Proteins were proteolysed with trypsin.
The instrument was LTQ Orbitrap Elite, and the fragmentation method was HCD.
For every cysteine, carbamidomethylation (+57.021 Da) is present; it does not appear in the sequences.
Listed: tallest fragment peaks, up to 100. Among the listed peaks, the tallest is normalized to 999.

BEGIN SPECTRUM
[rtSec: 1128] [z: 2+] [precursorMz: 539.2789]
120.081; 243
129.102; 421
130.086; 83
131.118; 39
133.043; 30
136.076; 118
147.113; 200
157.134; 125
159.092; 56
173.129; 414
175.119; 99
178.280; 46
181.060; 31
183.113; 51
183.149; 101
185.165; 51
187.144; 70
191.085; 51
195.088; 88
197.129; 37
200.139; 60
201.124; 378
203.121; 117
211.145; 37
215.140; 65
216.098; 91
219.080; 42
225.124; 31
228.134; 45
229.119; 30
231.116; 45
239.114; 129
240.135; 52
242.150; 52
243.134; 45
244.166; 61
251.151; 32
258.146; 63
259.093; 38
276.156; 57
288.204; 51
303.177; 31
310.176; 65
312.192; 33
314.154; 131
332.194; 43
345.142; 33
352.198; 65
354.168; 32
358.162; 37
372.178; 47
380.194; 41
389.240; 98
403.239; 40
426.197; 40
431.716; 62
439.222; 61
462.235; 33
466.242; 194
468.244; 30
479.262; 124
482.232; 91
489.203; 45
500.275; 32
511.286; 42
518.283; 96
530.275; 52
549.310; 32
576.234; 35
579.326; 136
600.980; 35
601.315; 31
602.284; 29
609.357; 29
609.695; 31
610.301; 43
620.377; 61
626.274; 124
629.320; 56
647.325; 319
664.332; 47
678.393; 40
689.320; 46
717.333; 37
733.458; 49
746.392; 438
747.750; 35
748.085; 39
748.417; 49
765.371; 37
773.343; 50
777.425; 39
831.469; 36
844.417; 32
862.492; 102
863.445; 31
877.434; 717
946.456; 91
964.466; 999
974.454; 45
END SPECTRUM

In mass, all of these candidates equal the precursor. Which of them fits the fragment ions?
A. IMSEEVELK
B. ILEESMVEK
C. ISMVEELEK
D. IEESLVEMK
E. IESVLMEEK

Option C.

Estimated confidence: 0.99
Fragment matches: y8+ = 964.47; y7+ = 877.43; y6+ = 746.39; y1-H2O+ = 129.10; a2+ = 173.13; b2+ = 201.12; y5+ = 647.33; y1+ = 147.11; b3-H2O+ = 314.15; int(MV-CO) = 203.12; y3+ = 389.24; y4+ = 518.28; y8-H2O+ = 946.46; y1-NH3+ = 130.09; int(EL-CO) = 215.14; y2-H2O+ = 258.15; y7++ = 439.22; y2+ = 276.16; y5-H2O+ = 629.32; prec-H2O++ = 530.28; int(SM-CO) = 191.09; b2-H2O+ = 183.11; int(EEL) = 372.18; b6+ = 689.32; int(EL) = 243.13; int(MV) = 231.12; int(MVEE) = 489.20; int(SM) = 219.08; int(EE) = 259.09; int(VEE) = 358.16; int(EEL-H2O) = 354.17; y4-H2O+ = 500.28; int(EL-H2O) = 225.12; int(VE) = 229.12